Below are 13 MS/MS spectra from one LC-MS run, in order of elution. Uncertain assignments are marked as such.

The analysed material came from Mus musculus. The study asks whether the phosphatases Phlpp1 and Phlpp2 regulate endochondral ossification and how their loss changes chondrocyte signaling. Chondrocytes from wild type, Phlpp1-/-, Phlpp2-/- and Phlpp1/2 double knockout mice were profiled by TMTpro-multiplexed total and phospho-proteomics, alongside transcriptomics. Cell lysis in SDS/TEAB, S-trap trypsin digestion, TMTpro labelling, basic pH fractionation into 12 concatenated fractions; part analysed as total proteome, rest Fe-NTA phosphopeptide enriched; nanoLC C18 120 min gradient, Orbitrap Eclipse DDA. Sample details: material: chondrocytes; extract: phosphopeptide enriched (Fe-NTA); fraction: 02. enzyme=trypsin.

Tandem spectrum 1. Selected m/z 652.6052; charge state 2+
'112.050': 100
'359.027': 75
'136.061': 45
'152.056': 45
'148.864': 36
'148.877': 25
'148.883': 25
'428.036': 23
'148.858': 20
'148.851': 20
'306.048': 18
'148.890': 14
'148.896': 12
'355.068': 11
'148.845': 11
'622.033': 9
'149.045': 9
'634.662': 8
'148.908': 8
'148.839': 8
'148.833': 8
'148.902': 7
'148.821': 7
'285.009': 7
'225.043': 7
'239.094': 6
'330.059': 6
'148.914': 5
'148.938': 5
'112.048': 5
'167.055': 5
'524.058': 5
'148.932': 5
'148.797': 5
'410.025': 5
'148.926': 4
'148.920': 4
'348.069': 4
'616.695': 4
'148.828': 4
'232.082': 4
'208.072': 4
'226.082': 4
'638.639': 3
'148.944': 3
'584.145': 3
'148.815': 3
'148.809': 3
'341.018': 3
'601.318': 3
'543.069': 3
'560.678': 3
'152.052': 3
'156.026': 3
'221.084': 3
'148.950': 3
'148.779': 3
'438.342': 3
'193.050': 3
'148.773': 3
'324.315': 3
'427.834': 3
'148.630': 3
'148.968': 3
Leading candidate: no reliable match

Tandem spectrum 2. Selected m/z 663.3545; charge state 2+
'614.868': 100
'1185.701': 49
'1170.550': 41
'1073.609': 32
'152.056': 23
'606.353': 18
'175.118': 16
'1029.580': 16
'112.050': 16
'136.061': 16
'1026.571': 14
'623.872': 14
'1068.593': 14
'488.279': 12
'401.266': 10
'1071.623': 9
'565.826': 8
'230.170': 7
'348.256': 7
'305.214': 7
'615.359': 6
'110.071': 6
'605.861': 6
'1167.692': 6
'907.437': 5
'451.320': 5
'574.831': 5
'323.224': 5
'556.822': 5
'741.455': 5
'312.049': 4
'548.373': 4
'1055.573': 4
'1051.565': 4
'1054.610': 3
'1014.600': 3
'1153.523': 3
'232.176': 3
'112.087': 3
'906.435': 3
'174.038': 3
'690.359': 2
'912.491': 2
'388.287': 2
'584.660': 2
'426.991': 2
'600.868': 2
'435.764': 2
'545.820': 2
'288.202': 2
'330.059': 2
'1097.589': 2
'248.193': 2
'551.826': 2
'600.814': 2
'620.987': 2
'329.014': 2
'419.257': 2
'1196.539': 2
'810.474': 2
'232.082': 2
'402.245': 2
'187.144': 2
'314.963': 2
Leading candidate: none found

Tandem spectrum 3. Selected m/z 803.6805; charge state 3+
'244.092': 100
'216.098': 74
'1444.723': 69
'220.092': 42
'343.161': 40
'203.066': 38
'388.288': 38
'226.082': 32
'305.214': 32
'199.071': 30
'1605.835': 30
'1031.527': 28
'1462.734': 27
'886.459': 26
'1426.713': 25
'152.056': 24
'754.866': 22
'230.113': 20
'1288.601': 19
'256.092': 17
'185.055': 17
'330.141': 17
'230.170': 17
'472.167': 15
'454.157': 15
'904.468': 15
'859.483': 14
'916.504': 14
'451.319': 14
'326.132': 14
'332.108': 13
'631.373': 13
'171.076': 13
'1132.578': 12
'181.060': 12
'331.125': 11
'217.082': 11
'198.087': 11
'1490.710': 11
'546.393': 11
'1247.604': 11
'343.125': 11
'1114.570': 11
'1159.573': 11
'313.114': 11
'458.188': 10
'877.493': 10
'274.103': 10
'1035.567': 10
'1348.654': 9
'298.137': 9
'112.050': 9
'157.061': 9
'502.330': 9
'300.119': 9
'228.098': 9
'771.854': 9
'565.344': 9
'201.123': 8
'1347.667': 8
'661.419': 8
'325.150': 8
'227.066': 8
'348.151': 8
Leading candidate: no peptide assigned

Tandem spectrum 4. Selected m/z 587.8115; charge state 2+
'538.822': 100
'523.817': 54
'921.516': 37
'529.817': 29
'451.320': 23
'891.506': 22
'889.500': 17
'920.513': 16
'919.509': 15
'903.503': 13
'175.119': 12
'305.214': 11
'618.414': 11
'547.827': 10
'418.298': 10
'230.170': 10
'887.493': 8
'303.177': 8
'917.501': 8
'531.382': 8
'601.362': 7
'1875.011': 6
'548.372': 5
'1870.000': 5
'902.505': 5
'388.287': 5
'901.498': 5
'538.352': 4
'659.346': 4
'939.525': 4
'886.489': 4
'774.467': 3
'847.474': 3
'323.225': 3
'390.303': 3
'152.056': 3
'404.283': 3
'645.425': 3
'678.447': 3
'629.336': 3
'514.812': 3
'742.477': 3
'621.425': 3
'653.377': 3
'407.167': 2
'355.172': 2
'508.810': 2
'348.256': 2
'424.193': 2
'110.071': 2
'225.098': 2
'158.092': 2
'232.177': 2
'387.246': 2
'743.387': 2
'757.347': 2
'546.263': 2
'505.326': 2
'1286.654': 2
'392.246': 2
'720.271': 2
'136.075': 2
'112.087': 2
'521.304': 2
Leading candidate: [TMTpro]-LLSSS[Phospho]QR, unlikely, 35%; [TMTpro]-LLSS[Phospho]SQR, unlikely, 25%; something unlisted, possible, 40%
Ion assignments for the leading candidate: 175.119 (y(1) +R), 303.177 (y(2) +Q), 418.298 (b(1) +[TMTpro]-L), 531.382 (b(2) +L), 618.414 (b(3) +S), 158.092 (y(1)-NH3), 546.263 (y(5)-H3PO4), 659.346 (y(6)-H3PO4), 774.467 (b(5)-H3PO4), 390.303 (a(1)), 538.822 (p-H3PO4(2+)), 112.087 (immonium R-NH3), 305.214 (cleaved tag)

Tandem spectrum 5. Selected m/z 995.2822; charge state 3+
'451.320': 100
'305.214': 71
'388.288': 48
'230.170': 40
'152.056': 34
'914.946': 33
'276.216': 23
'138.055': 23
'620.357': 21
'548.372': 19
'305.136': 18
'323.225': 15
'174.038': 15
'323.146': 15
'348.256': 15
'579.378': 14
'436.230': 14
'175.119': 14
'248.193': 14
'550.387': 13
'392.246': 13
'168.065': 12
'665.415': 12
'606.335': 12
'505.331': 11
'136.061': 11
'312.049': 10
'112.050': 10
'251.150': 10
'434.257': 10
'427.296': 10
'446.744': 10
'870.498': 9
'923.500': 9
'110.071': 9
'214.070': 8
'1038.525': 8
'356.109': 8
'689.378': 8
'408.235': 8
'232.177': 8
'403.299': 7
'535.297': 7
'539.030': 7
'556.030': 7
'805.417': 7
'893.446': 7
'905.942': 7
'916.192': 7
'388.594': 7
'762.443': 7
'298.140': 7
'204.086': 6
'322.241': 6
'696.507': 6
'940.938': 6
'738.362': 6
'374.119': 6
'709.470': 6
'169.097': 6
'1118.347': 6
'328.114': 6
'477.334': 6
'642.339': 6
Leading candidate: no reliable match

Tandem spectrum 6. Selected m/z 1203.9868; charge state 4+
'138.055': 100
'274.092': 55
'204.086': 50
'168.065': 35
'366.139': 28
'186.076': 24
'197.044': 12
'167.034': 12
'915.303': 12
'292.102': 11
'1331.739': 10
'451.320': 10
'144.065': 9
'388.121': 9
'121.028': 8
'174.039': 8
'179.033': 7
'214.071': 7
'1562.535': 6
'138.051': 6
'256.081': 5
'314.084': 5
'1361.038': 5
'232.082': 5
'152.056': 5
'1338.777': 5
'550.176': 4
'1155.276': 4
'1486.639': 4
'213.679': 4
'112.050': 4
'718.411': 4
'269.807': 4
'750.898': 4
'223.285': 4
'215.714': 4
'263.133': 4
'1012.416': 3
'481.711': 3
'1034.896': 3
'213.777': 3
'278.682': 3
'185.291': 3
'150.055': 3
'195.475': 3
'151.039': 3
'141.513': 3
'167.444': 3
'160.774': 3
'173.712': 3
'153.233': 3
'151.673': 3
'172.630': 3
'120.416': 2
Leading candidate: no confident match

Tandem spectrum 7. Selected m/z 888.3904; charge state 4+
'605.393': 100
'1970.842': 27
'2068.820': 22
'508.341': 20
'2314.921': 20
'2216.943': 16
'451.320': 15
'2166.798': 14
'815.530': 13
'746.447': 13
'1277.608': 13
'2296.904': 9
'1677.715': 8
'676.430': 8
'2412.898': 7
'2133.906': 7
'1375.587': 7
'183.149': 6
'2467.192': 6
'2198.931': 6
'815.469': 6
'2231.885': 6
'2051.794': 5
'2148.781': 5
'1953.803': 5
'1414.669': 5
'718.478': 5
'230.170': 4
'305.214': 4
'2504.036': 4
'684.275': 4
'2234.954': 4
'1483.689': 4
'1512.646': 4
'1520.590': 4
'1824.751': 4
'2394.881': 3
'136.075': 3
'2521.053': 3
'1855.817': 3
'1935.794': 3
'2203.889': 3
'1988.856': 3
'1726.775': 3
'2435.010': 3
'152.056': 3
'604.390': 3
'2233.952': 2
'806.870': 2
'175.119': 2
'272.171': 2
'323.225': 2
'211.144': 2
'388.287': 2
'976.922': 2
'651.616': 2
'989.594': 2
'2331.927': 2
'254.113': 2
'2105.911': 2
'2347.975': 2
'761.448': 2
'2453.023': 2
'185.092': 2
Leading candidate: [TMTpro]-GRLDS[Phospho]SEMDHS[Phospho]ENEDYTMSSPLPGK[TMTpro], likely, 65%; [TMTpro]-GRLDSS[Phospho]EMDHS[Phospho]ENEDYTMSSPLPGK[TMTpro], unlikely, 35%
Taxon: Mus musculus
Ion assignments for the leading candidate: 451.320 (y(1) +K[TMTpro]), 508.341 (y(2) +G), 605.393 (y(3) +P), 718.478 (y(4) +L), 815.530 (y(5) +P), 989.594 (y(7) +SS), 746.447 (b(4)), 1375.587 (b(9)), 1512.646 (b(10) +H), 2166.798 (b(15)), 815.469 (b(5)-H3PO4), 1277.608 (b(9)-H3PO4), 1414.669 (b(10)-H3PO4), 1824.751 (b(13)-H3PO4), 1953.803 (b(14)-H3PO4), 2068.820 (b(15)-H3PO4), 2148.781 (b(15)-H2O), 2231.885 (b(16)-H3PO4), 2412.898 (b(17)-H2O), 183.149 (int PL-CO), 185.092 (int SP), 211.144 (int PL), 136.075 (immonium Y), 305.214 (cleaved tag)

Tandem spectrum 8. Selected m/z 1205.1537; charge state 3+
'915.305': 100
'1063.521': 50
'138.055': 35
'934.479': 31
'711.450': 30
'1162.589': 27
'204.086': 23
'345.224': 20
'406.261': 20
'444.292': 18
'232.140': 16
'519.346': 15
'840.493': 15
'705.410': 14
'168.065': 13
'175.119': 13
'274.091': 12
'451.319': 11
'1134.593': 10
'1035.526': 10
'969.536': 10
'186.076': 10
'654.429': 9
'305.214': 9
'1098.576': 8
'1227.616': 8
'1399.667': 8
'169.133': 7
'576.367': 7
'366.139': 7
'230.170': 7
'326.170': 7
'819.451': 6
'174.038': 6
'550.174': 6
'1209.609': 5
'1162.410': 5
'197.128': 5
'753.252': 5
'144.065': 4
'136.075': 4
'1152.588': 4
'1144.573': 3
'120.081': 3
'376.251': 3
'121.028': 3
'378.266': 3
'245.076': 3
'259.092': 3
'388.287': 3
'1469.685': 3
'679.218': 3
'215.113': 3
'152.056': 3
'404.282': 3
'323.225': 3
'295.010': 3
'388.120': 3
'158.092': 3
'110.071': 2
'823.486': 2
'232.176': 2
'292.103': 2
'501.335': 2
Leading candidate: no reliable match

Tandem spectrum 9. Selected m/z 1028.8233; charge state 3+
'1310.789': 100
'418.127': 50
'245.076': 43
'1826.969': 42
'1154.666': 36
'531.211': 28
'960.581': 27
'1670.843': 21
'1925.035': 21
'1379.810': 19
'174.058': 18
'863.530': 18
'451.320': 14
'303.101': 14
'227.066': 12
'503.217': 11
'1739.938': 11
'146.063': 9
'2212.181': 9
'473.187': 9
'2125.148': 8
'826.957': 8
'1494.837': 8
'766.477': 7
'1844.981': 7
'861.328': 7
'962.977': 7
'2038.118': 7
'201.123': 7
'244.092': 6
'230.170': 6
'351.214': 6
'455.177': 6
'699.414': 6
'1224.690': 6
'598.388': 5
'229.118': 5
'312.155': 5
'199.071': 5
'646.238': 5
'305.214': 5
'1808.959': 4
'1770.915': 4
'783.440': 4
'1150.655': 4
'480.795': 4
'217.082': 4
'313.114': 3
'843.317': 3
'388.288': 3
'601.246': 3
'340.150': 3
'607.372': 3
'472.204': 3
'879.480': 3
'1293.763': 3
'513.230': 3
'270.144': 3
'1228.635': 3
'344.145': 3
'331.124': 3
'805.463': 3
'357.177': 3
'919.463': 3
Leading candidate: [Acetyl]-MEDIDQSSLVSSSADS[Phospho]PPRPPPAFK[TMTpro], probable, 90%; [Acetyl]-MEDIDQSSLVSSS[Phospho]ADSPPRPPPAFK[TMTpro], unlikely, 10%
Elemental formula: C124[13C]7H208N31[15N]2O48PS
Calculated mass: 3083.4483 Da
Bonds covered: 15 of 24
Taxon: Mus musculus
Ion assignments for the leading candidate: 451.320 (y(1) +K[TMTpro]), 598.388 (y(2) +F), 766.477 (y(4) +PA), 863.530 (y(5) +P), 960.581 (y(6) +P), 480.795 (y(6)(2+)), 607.372 (y(8)(2+) +PR), 1310.789 (y(9) +P), 919.463 (y(14)(2+)), 962.977 (y(15)(2+) +S), 174.058 (b(1) +[Acetyl]-M), 303.101 (b(2) +E), 418.127 (b(3) +D), 531.211 (b(4) +I), 646.238 (b(5) +D), 861.328 (b(7) +QS), 1293.763 (y(9)-NH3), 1379.810 (y(10)-H3PO4), 1494.837 (y(11)-H3PO4), 783.440 (y(12)-H3PO4(2+)), 826.957 (y(13)-H3PO4(2+)), 1739.938 (y(14)-H3PO4), 1826.969 (y(15)-H3PO4), 1228.635 (y(21)-H3PO4(2+)), 843.317 (b(7)-H2O), 146.063 (a(1)), 503.217 (a(4)), 201.123 (int SL), 217.082 (int ED-CO), 227.066 (int ED-H2O), 229.118 (int DI), 244.092 (int DQ), 245.076 (int ED), 313.114 (int DQS-H2O), 331.124 (int DQS), 344.145 (int DID), 351.214 (int PPR), 357.177 (int IDQ), 472.204 (int DIDQ), 473.187 (int EDID), 305.214 (cleaved tag)

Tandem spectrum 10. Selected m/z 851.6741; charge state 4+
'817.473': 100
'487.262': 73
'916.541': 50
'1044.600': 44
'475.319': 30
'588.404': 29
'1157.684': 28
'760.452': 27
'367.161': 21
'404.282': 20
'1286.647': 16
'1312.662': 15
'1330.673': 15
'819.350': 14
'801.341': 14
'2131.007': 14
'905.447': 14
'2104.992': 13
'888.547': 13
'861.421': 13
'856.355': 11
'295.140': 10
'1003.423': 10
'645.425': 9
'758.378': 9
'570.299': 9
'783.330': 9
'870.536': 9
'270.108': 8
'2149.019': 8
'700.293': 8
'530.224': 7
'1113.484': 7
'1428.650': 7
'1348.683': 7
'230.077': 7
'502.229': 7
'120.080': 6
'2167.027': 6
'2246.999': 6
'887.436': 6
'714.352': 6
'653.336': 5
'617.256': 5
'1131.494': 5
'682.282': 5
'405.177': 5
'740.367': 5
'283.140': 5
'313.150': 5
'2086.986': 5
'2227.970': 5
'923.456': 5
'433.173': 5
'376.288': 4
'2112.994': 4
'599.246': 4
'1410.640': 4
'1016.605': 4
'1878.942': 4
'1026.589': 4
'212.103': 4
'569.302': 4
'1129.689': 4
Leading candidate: [TMTpro]-VALGDGVQLPPGDYSTTPGGTLFSTT[Phospho]PGGTR, probable, 85%; something unlisted, unlikely, 15%
Elemental formula: C140[13C]7H233N36[15N]2O52P
Calculated mass: 3402.6669 Da
Bonds covered: 13 of 30
Taxon: Mus musculus
Ion assignments: 487.262 (y(5)), 856.355 (y(8) +STT[Phospho]), 1003.423 (y(9) +F), 1428.650 (y(14)), 2246.999 (y(22)), 404.282 (b(1) +[TMTpro]-V), 475.319 (b(2) +A), 588.404 (b(3) +L), 645.425 (b(4) +G), 760.452 (b(5) +D), 817.473 (b(6) +G), 916.541 (b(7) +V), 1044.600 (b(8) +Q), 1157.684 (b(9) +L), 570.299 (y(6)-H3PO4), 758.378 (y(8)-H3PO4), 905.447 (y(9)-H3PO4), 1330.673 (y(14)-H3PO4), 1410.640 (y(14)-H2O), 2149.019 (y(22)-H3PO4), 1026.589 (b(8)-H2O), 376.288 (a(1)), 888.547 (a(7)), 1016.605 (a(8)), 1129.689 (a(9)), 212.103 (int PGG), 230.077 (int GDG), 270.108 (int PGD), 313.150 (int TPGG), 367.161 (int PPGD), 433.173 (int PGDY), 530.224 (int PPGDY), 617.256 (int PPGDYS), 120.080 (immonium F)

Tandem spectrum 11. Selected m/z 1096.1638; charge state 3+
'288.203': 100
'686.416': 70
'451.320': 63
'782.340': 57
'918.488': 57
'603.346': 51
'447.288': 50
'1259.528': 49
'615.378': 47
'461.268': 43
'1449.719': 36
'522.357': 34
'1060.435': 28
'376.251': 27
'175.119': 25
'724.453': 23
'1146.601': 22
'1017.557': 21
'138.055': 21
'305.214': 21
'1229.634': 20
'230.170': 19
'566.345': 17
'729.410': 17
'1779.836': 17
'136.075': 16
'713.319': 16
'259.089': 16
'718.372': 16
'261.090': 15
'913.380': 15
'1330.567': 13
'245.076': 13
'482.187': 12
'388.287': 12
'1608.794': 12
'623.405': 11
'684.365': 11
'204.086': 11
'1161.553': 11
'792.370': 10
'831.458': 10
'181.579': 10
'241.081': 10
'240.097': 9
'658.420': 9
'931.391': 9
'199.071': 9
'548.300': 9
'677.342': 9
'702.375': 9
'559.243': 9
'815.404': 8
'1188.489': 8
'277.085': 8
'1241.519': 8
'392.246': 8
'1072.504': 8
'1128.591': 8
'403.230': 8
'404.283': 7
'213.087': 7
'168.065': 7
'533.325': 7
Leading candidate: [TMTpro]-SS[Phospho]PGSMEQAALGDSAGYM[Oxidation]EVSLDSLDLR, confident, 99%
Elemental formula: C127[13C]7H218N33[15N]2O54PS2
Calculated mass: 3285.4743 Da
Bonds covered: 17 of 27
Taxon: Mus musculus
Ion assignments: 175.119 (y(1) +R), 288.203 (y(2) +L), 403.230 (y(3) +D), 603.346 (y(5) +SL), 718.372 (y(6) +D), 831.458 (y(7) +L), 918.488 (y(8) +S), 1017.557 (y(9) +V), 1146.601 (y(10) +E), 392.246 (b(1) +[TMTpro]-S), 559.243 (b(2) +S[Phospho]), 713.319 (b(4) +PG), 931.391 (b(6) +SM), 1060.435 (b(7) +E), 1188.489 (b(8) +Q), 1259.528 (b(9) +A), 1330.567 (b(10) +A), 1128.591 (y(10)-H2O), 1229.634 (y(11)-CH4SO), 1449.719 (y(13)-CH4SO), 1779.836 (y(17)-CH4SO), 461.268 (b(2)-H3PO4), 702.375 (b(5)-H3PO4), 782.340 (b(5)-H2O), 913.380 (b(6)-H2O), 1161.553 (b(9)-H3PO4), 1241.519 (b(9)-H2O), 261.090 (int ME), 277.085 (int M[Oxidation]E), 136.075 (immonium Y), 305.214 (cleaved tag)

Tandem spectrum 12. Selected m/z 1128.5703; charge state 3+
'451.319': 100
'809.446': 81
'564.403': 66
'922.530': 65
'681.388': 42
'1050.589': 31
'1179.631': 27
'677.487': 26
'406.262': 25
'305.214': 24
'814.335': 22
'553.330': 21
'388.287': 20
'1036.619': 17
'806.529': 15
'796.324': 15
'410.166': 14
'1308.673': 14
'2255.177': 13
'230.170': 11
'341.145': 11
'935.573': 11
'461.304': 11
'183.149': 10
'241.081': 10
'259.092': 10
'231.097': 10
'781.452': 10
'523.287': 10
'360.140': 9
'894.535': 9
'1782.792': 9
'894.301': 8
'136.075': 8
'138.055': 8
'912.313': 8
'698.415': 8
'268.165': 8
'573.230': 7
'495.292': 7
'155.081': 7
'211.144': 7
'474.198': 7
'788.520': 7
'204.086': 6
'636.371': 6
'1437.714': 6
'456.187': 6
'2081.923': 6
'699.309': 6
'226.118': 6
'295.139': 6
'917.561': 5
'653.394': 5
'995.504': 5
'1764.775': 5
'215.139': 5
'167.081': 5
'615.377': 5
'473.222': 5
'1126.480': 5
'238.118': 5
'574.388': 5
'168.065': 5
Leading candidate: unidentified

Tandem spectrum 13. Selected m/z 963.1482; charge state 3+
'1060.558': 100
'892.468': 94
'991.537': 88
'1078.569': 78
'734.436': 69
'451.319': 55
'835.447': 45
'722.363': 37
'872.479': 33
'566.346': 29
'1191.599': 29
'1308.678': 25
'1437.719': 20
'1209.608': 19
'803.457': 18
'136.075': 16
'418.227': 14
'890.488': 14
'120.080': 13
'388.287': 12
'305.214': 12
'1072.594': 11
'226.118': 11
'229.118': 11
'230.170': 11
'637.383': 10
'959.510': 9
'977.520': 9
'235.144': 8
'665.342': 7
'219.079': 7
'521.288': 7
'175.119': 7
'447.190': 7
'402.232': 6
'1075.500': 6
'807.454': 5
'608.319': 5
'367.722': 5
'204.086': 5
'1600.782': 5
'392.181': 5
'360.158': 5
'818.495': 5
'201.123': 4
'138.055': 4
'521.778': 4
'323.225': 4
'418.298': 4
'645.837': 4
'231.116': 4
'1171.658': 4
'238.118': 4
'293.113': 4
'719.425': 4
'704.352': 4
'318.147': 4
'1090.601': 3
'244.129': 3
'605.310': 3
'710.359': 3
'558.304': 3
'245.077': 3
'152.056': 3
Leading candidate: [TMTpro]-SESGGLGVSMVEYVLSSS[Phospho]PADK[TMTpro], confident, 99%
Elemental formula: C109[13C]14H202N25[15N]4O45PS
Calculated mass: 2886.4219 Da
Bonds covered: 17 of 21
Taxon: Mus musculus
Ion assignments: 451.319 (y(1) +K[TMTpro]), 566.346 (y(2) +D), 637.383 (y(3) +A), 734.436 (y(4) +P), 367.722 (y(4)(2+)), 1075.500 (y(7) +SSS[Phospho]), 521.288 (b(2) +[TMTpro]-SE), 608.319 (b(3) +S), 665.342 (b(4) +G), 722.363 (b(5) +G), 835.447 (b(6) +L), 892.468 (b(7) +G), 991.537 (b(8) +V), 1078.569 (b(9) +S), 1209.608 (b(10) +M), 1308.678 (b(11) +V), 1437.719 (b(12) +E), 1600.782 (b(13) +Y), 803.457 (y(5)-H3PO4), 402.232 (y(5)-H3PO4(2+)), 890.488 (y(6)-H3PO4), 977.520 (y(7)-H3PO4), 1090.601 (y(8)-H3PO4), 704.352 (b(5)-H2O), 1060.558 (b(9)-H2O), 1191.599 (b(10)-H2O), 807.454 (a(6)), 201.123 (int LS), 219.079 (int SM), 226.118 (int GVS-H2O), 229.118 (int VE), 231.116 (int MV), 244.129 (int GVS), 293.113 (int EY), 318.147 (int VSM), 360.158 (int MVE), 392.181 (int VEY), 447.190 (int SMVE), 136.075 (immonium Y), 305.214 (cleaved tag)